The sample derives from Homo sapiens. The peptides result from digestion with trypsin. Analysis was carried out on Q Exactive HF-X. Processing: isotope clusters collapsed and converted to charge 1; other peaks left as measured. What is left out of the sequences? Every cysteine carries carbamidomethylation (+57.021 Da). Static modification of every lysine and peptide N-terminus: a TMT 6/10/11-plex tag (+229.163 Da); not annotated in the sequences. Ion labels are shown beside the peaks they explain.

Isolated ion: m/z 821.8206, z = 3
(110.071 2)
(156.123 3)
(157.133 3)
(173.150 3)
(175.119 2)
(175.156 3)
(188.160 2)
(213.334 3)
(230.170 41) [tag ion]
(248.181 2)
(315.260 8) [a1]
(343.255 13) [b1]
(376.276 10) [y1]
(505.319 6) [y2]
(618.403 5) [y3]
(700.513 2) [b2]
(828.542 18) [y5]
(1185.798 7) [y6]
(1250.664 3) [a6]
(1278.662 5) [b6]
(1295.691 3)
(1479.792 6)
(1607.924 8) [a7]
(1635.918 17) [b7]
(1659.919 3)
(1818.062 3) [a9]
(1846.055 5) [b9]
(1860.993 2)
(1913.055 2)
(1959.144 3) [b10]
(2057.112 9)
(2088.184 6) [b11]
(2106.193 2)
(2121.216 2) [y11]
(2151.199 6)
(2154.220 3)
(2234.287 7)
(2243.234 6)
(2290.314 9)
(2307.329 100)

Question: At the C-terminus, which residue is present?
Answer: Residue: lysine (K).

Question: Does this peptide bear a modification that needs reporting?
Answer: The answer is no.

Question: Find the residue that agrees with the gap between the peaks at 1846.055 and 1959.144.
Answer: Spacing 113.089 -> leucine or isoleucine (L/I), residue mass 113.084.

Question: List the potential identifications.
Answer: LKECCEKPLLEK 99%

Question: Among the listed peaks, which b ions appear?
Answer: b1, b2, b6, b7, b9, b10 and b11.

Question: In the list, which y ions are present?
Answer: y1, y2, y3, y5, y6 and y11.

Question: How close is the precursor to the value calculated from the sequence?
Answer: Error in ppm: -0.5 (calculated m/z 821.8210).

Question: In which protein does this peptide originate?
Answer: Albumin (ALB, P02768), residues 299 to 310.